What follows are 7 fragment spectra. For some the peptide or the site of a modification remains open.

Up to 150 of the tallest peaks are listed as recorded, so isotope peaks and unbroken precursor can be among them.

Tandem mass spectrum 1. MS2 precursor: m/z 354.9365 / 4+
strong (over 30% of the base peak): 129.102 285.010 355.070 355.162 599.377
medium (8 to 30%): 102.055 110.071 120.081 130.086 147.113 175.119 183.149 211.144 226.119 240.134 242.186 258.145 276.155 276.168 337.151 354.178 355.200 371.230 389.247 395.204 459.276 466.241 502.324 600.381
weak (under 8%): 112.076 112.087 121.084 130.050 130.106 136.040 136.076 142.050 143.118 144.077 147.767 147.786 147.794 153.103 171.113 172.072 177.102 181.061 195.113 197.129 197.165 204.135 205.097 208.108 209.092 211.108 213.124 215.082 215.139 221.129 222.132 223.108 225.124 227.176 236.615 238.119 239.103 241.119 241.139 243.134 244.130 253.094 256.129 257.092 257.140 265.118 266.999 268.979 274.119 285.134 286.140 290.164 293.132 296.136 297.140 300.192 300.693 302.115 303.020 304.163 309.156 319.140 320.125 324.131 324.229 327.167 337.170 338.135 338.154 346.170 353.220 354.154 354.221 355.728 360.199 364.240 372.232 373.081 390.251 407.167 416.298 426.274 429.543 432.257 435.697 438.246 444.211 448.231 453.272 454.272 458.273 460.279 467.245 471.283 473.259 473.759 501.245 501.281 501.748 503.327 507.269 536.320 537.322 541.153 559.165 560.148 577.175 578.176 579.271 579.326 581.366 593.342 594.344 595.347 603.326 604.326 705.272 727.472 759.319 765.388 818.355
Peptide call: no reliable match
Measured neutral mass: 1415.717 Da

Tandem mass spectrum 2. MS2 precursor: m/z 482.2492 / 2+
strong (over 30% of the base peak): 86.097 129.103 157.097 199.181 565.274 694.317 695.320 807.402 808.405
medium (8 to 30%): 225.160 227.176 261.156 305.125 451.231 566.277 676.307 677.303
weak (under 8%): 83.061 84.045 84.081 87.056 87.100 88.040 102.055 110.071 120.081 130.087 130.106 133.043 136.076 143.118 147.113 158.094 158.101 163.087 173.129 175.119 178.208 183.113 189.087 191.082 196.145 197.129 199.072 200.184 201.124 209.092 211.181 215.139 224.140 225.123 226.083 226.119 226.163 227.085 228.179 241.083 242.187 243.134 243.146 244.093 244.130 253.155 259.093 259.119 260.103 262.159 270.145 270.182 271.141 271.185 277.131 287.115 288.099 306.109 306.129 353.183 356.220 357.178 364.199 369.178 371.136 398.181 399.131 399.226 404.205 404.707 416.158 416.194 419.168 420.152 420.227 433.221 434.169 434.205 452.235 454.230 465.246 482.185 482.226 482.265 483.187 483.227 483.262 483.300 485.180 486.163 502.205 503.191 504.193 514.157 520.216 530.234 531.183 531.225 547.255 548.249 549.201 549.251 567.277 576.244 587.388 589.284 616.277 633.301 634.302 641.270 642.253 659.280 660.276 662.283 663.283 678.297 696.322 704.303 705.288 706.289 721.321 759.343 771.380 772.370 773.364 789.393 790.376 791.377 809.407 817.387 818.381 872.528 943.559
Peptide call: (+42.01)-ILERM(+15.99)DK as its M+1 isotope (confidence 90%)
Explained intensity: 62%
Cleavages seen: 4 of 6
Measured neutral mass: 962.484 Da (M+1 peak)
Residues whose order the peaks leave open: R4-D6
Assigned peaks:
ion	m/z
E-18 immonium	84.045
K-17 immonium	84.081
L/I immonium	86.097
L/I immonium+i	87.100
D immonium	88.040
E immonium	102.055
y1-18	129.103
y1-17	130.087
y1-18+i	130.106
y1	147.113
LE-28 internal	215.139
LE-18 internal	225.123
LE internal	243.134
y2-18	244.130
y6(2+)	404.205
y6(2+)+i	404.707
RM(+15.99)D internal	419.168
y4-17	548.249
y4-17+i	549.251
y4	565.274
y4+i	566.277
y4+2i	567.277
y5-18	676.307
y5-18+i	677.303
y5-18+2i	678.297
y5	694.317
y5+i	695.320
y5+2i	696.322
y6-18	789.393
y6-17	790.376
y6-17+i	791.377
y6	807.402
y6+i	808.405
y6+2i	809.407

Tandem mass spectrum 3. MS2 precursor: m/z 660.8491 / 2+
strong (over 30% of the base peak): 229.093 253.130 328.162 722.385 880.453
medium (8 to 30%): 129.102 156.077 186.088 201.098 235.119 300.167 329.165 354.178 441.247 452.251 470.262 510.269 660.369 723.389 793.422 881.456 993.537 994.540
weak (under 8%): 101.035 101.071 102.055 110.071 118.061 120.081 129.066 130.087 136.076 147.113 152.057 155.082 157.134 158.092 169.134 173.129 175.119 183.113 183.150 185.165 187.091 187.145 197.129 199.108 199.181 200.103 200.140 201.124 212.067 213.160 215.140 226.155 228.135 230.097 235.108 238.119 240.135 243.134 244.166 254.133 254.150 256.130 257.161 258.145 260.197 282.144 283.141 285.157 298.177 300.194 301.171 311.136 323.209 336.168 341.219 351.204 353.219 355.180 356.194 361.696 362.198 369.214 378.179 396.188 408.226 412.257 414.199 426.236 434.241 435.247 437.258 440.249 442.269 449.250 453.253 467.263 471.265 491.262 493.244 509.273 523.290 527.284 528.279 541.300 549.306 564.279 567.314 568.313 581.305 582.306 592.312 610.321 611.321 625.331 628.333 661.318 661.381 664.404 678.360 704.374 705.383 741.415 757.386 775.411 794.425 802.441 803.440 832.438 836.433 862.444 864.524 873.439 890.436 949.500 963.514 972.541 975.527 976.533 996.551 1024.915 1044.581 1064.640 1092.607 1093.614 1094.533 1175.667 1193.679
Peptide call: (+42.01)-GQ(+0.98)VLSAPGTITPH (confidence 90%)
Error: +8.7 ppm
Explained intensity: 44%
Cleavages seen: 10 of 12
Measured neutral mass: 1319.684 Da
Residues whose order the peaks leave open: G1-Q2, G8-T9
Assigned peaks:
ion	m/z
H immonium	110.071
PG internal	155.082
y1	156.077
LS-28 internal	173.129
LS-18 internal	183.113
VL-28 internal	185.165
TI-28 internal	187.145
TI-18 internal	197.129
TP internal	199.108
LS internal	201.124
VL internal	213.160
TI internal	215.140
y2-18	235.119
SAP-18 internal	238.119
y2	253.130
y2+i	254.133
SAP internal	256.130
VLS internal	300.194
y3-18	336.168
y3	354.178
y3+i	355.180
y7(2+)	361.696
y7(2+)+i	362.198
LSAP internal	369.214
y4-18	449.250
y4	467.263
PGTIT internal	470.262
PGTIT internal+i	471.265
PGTITP internal	567.314
y6	625.331
y7-18	704.374
y7-18+i	705.383
y7	722.385
y7+i	723.389
y8-18	775.411
y8	793.422
y8+i	794.425
y9-18	862.444
y9	880.453
y9+i	881.456
b10-18	949.500
y10-18	975.527
y10-18+i	976.533
y10	993.537
y10+i	994.540
y11	1092.607
y11+i	1093.614

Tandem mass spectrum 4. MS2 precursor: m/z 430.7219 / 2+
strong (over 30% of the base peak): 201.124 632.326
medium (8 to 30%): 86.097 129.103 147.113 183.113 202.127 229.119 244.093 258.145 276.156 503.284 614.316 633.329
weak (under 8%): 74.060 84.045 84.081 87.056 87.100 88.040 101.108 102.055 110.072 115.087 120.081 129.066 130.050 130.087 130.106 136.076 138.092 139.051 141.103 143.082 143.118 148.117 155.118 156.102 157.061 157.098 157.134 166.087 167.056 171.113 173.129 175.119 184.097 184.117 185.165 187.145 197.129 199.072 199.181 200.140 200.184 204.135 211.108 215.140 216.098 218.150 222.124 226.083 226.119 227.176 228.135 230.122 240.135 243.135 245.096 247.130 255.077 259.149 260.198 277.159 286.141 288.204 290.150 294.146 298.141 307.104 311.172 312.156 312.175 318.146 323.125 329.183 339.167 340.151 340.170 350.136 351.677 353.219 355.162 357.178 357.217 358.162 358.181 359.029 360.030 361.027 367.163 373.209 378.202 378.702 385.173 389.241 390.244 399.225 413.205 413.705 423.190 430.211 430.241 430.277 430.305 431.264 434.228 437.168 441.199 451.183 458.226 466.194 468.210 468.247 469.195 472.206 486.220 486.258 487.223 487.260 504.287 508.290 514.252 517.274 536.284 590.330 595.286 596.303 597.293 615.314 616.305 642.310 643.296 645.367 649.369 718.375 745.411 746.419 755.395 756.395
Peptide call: N(+0.98)IENLEK (confidence 98%)
Error: +0.6 ppm
Explained intensity: 79%
Cleavages seen: 6 of 6
Measured neutral mass: 859.429 Da
Residues whose order the peaks leave open: none
Assigned peaks:
ion	m/z
E-18 immonium	84.045
K-17 immonium	84.081
L/I immonium	86.097
N immonium	87.056
L/I immonium+i	87.100
a1	88.040
K immonium	101.108
E immonium	102.055
y1-18	129.103
y1-17	130.087
y1-18+i	130.106
y1	147.113
y1+i	148.117
NL-28 internal	200.140
a2	201.124
a2+i	202.127
b2-18	211.108
IE-28 internal	215.140
EN-28 internal	216.098
EN-18 internal	226.083
NL internal	228.135
b2	229.119
b2+i	230.122
IE internal	243.135
EN internal	244.093
EN internal+i	245.096
y2-18	258.145
y2-18+i	259.149
y2	276.156
y2+i	277.159
IEN-18 internal	339.167
b3-18	340.151
IEN-18 internal+i	340.170
IEN internal	357.178
b3	358.162
IEN internal+i	358.181
y6(2+)	373.209
y3	389.241
y3+i	390.244
b4	472.206
ENLE internal	486.220
y4-17	486.258
ENLE internal+i	487.223
y4-17+i	487.260
y4	503.284
y4+i	504.287
y5-18	614.316
y5-18+i	615.314
y5	632.326
y5+i	633.329
y6	745.411
y6+i	746.419

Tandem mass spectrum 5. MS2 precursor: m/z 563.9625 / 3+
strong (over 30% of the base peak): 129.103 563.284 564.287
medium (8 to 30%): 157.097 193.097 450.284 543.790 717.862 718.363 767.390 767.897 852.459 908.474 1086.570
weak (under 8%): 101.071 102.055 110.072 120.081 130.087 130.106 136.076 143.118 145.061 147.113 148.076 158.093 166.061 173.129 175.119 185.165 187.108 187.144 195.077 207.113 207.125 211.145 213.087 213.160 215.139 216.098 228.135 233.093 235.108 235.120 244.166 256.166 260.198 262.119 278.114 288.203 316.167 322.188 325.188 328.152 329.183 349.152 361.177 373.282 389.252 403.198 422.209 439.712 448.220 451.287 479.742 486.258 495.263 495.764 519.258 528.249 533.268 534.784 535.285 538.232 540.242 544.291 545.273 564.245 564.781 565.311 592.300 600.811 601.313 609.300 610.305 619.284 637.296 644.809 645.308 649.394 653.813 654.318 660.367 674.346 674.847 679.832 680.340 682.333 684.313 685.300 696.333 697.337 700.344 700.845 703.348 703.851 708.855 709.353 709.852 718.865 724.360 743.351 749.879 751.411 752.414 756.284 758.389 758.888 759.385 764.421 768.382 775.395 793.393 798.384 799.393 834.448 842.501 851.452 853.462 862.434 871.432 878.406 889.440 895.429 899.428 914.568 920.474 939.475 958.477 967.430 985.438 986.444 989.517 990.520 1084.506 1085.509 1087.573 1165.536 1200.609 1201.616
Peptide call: (+42.01)-IVSFNPHTSVDFRK as its M+1 isotope (confidence 99%)
Explained intensity: 48%
Cleavages seen: 10 of 13
Measured neutral mass: 1688.866 Da (M+1 peak)
Residues whose order the peaks leave open: S9-D11, F12-R13
Assigned peaks:
ion	m/z
H immonium	110.072
F immonium	120.081
y1-18	129.103
y1-17	130.087
y1-18+i	130.106
y1	147.113
VS internal	187.108
SF-28 internal	207.113
PH-28 internal	207.125
SF internal	235.108
PH internal	235.120
FN internal	262.119
SFN internal	349.152
VSFN internal	448.220
y3	450.284
y3+i	451.287
y8-18(2+)	486.258
y8(2+)	495.263
y8(2+)+i	495.764
y9-18(2+)	534.784
y9-18(2+)+i	535.285
y9(2+)	543.790
y9(2+)+i	544.291
y10-17(2+)	592.300
y10(2+)	600.811
y10(2+)+i	601.313
PHTSVD internal	637.296
y11(2+)	674.346
y11(2+)+i	674.847
y12-18(2+)	708.855
y12-17(2+)	709.353
y12-17(2+)+i	709.852
y12(2+)	717.862
y12(2+)+i	718.363
y12(2+)+2i	718.865
y6	751.411
y6+i	752.414
y13-18(2+)	758.389
y13-17(2+)	758.888
y13-17(2+)+i	759.385
y13(2+)	767.390
y13(2+)+i	767.897
y7-18	834.448
y7	852.459
y7+i	853.462
y8	989.517
y8+i	990.520
y9	1086.570
y9+i	1087.573
y10	1200.609
y10+i	1201.616

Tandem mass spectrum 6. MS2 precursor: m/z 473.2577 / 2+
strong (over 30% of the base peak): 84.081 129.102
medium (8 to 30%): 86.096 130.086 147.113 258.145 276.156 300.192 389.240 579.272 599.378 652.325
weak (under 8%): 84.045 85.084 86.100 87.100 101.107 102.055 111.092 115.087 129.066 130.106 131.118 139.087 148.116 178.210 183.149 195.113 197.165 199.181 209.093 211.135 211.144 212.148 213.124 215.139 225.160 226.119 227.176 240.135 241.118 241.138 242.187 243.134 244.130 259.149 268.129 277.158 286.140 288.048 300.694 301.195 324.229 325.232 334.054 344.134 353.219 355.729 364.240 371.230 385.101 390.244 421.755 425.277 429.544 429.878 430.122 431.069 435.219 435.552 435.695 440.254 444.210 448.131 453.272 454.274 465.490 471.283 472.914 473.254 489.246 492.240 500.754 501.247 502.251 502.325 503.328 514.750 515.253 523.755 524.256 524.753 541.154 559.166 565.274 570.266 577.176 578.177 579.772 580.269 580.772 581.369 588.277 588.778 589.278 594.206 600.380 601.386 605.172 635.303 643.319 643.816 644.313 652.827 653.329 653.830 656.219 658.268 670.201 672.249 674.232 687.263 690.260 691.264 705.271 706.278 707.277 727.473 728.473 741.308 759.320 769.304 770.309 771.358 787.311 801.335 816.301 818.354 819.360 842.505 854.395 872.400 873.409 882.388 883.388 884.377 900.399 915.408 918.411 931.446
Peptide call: KIEPW(+15.99)EK (confidence 99%)
Error: +4.3 ppm
Explained intensity: 49%
Cleavages seen: 4 of 6
Measured neutral mass: 944.501 Da
Residues whose order the peaks leave open: K1-I2, P4-W5
Assigned peaks:
ion	m/z
E-18 immonium	84.045
K-17 immonium	84.081
K-17 immonium+i	85.084
L/I immonium	86.096
L/I immonium+i	87.100
a1	101.107
E immonium	102.055
y1-18	129.102
y1-17	130.086
y1-18+i	130.106
y1	147.113
y1+i	148.116
b2-17	225.160
b2	242.187
y2-18	258.145
y2-18+i	259.149
y2	276.156
y2+i	277.158
b3-18	353.219
b3	371.230
prec(2+)	473.254
b5-18	652.325
b5-18+i	653.329

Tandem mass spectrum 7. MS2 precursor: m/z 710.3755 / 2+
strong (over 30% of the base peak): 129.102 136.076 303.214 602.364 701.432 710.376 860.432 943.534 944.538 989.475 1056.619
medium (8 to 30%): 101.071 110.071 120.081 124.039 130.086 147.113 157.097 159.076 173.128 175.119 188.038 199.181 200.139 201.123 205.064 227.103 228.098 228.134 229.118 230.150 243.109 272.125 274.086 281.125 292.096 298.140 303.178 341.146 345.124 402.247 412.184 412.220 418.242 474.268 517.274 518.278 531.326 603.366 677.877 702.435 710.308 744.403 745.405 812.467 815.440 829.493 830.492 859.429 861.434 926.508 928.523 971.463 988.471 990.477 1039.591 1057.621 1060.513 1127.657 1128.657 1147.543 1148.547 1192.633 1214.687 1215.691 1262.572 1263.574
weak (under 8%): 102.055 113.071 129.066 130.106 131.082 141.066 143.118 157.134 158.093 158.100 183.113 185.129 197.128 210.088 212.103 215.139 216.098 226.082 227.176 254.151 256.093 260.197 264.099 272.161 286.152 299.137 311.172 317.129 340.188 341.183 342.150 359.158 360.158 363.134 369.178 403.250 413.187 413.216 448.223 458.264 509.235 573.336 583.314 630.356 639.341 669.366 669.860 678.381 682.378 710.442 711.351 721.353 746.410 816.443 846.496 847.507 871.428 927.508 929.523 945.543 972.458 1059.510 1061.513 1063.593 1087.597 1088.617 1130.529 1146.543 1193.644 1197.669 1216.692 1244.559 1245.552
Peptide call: GM(+15.99)SALNQVAIDRK as its M+1 isotope (confidence 99%)
Explained intensity: 42%
Cleavages seen: 11 of 12
Measured neutral mass: 1418.736 Da (M+1 peak)
Residues whose order the peaks leave open: G1-M2
Assigned peaks:
ion	m/z
Q immonium	101.071
y1-18	129.102
y1-17	130.086
y1-18+i	130.106
b2-64	141.066
y1	147.113
b2	205.064
b3-64	228.098
SAL-18 internal	254.151
a3	264.099
SAL internal	272.161
b3-18	274.086
b3	292.096
b4-64	299.137
y2	303.214
b4-18	345.124
b4	363.134
b5-64	412.220
NQVA internal	413.216
y3	418.242
y4	531.326
y5	602.364
y5+i	603.366
prec-64(2+)	677.877
prec-64(2+)+i	678.381
y6	701.432
y6+i	702.435
y7-17	812.467
y7	829.493
y7+i	830.492
y8-17	926.508
y8-17+i	927.508
y8-17+2i	928.523
y8-17+3i	929.523
y8	943.534
y8+i	944.538
y8+2i	945.543
y9-17	1039.591
y9	1056.619
y9+i	1057.621
y10	1127.657
y10+i	1128.657
y11-17	1197.669
y11	1214.687
y11+i	1215.691
y11+2i	1216.692

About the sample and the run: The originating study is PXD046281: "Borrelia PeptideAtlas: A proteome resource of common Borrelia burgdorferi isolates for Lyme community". Sample organism: Borreliella burgdorferi. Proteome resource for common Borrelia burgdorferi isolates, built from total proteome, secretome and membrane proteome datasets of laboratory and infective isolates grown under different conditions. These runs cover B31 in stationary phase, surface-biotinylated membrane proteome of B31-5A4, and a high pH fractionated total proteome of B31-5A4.